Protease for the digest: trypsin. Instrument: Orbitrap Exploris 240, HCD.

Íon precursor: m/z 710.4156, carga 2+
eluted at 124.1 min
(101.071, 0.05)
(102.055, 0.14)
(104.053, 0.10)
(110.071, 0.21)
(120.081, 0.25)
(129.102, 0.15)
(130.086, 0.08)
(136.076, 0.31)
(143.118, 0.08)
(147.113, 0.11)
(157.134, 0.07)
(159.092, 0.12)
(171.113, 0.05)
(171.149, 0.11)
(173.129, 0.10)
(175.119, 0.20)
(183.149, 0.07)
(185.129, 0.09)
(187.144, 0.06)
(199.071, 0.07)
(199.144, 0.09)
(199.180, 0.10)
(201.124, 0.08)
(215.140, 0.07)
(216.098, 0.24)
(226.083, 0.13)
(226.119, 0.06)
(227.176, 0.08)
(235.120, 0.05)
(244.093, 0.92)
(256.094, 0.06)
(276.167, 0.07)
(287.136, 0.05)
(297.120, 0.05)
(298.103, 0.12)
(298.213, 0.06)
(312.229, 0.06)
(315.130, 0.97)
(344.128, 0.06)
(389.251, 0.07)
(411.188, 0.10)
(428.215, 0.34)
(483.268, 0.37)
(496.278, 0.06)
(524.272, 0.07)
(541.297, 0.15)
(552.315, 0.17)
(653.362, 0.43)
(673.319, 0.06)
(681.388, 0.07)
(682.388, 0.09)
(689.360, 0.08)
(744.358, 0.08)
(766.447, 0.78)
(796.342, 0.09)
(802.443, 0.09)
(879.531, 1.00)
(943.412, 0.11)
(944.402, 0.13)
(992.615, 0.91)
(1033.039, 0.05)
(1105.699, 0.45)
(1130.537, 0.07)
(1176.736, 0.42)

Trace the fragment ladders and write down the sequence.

The 2+ precursor ion, m/z 710.4156, has neutral mass 1418.817 Da.

Start at 19.018 (water plus a proton) and follow the y series from the C-terminus:
y1 175.119: +156.101 = R
y2 276.167: +101.048 = T
y3 389.251: +113.084 = L/I
y4 552.315: +163.064 = Y
y5 653.362: +101.047 = T
y6 766.447: +113.085 = L/I
y7 879.531: +113.084 = L/I
y8 992.615: +113.084 = L/I
y9 1105.699: +113.084 = L/I
y10 1176.736: +71.037 = A
Remaining mass between the last y ion and MH+: 243.09 = a gap that may be D + Q, or E + N, or G + W (this step gives no order)

Beginning at a proton (1.007), read the b ions from the N-terminus:
b2 244.093: +243.086 = a gap that may be D + Q, or E + N, or G + W (this step gives no order)
b3 315.130: +71.037 = A
b4 428.215: +113.085 = L/I
b5 541.297: +113.082 = L/I

Result: [243.086 Da]ALLLLTYLTR, incomplete where a mass is shown. L is written for L/I.

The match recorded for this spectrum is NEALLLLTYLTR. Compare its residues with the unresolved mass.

The gap of 243.086 is NE, calculated 243.086.
Its calculated mass is 1418.813 Da, and the precursor gives 1418.817.

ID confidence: confident, 99%
Interpreted peaks: 102.06 -> imm. E; 136.08 -> imm. Y; 157.13 -> internal AL-CO; 175.12 -> y1+; 185.13 -> internal AL; 187.14 -> internal LT-CO; 199.18 -> internal LL-CO; 215.14 -> internal LT; 216.10 -> a2+; 226.08 -> b2-H2O+; 227.18 -> internal LL; 244.09 -> b2+; 276.17 -> y2+; 287.14 -> a3+; 297.12 -> b3-H2O+; 298.10 -> b3-NH3+; 298.21 -> internal ALL; 315.13 -> b3+; 389.25 -> y3+; 411.19 -> b4-NH3+; 428.22 -> b4+; 524.27 -> b5-NH3+; 541.30 -> b5+; 552.32 -> y4+; 653.36 -> y5+; 766.45 -> y6+; 879.53 -> y7+; 992.62 -> y8+; 1105.70 -> y9+; 1176.74 -> y10+